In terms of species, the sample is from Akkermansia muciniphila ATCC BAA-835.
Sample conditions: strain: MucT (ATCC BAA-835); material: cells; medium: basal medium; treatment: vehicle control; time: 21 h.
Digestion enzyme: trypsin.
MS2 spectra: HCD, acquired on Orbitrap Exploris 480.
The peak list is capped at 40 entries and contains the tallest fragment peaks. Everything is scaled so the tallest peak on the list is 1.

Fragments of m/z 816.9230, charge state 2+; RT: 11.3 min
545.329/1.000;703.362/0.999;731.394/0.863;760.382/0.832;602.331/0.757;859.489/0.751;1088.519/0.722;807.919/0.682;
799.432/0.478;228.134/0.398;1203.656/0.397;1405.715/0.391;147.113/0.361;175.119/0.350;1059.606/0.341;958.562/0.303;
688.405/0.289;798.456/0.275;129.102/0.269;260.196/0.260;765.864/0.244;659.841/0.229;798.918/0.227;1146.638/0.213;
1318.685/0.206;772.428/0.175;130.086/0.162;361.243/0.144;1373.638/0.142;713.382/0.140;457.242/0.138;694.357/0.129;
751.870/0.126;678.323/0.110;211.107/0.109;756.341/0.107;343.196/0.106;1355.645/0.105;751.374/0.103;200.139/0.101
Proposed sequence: LNSDGSTVKGEPSTLK (99%)
PTMs: none
Mass error: -3.2 ppm
Organism: Akkermansia muciniphila
Neutral mass: 1631.831 Da
Order not fixed by the main ion series: G10-E11, P12-S13
Ion assignments:
- y1, 147.113
- y2, 260.196
- y3, 361.243
- y5, 545.329
- y7, 731.394
- y8, 859.489
- y9, 958.562
- y10, 1059.606
- y11, 1146.638
- y12, 1203.656
- y12^2, 602.331
- y13, 1318.685
- y13^2, 659.841
- y14, 1405.715
- y14^2, 703.362
- y15^2, 760.382
- b2, 228.134
- b11, 1088.519
- y1-18, 129.102
- y1-17, 130.086
- y7-18, 713.382
- y14-18^2, 694.357
- y15-18^2, 751.374
- y15-17^2, 751.870
- b2-17, 211.107
- b14-18, 1355.645
- b14-18^2, 678.323
- a2, 200.139
- p-18^2, 807.919